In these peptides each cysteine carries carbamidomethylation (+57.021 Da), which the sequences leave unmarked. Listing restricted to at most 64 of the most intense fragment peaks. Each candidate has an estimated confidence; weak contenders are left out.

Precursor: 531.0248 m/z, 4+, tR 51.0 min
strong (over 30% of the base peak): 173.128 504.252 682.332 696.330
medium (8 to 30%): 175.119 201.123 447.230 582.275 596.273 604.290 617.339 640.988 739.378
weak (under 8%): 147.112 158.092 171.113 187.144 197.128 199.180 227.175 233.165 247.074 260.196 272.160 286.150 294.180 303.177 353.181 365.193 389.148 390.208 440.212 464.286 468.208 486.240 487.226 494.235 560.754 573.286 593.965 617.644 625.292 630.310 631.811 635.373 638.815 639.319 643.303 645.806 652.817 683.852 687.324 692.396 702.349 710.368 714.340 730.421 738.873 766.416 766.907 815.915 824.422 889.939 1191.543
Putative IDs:
#1 TVAAMDLLVPGVGEIIGGSQR, carrying a potassium ion in place of a proton (+37.956 Da) at an undetermined site (prob. 90%)
Peak labels:
mz,ion
175.119,y1
303.177,y2
390.208,y3
447.230,y4
504.252,y5
617.339,y6
730.421,y7
604.290,y12(2+)
710.368,y14(2+)
766.907,y15(2+)
824.422,y16(2+)
889.939,y17(2+)
201.123,b2
272.160,b3
702.349,b7
158.092,y1-NH3
286.150,y2-NH3
486.240,y5-H2O
487.226,y5-NH3
440.212,y8-H2O(2+)
815.915,y16-NH3(2+)
173.128,a2
171.113,int VA
197.128,int VP
199.180,int LL-CO
227.175,int LL
247.074,int MD
389.148,int AAMD

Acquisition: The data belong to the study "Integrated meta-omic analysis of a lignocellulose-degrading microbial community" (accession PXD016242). Sample details: organism: SEM1b microbial consortium (Ruminiclostridium thermocellum, Coprothermobacter proteolyticus, Methanothermobacter thermautotrophicus and others); material: cells from culture; medium: spruce cellulose medium; time: 18 h. Protease for the digest: trypsin. Instrument = Q Exactive; fragmentation = HCD.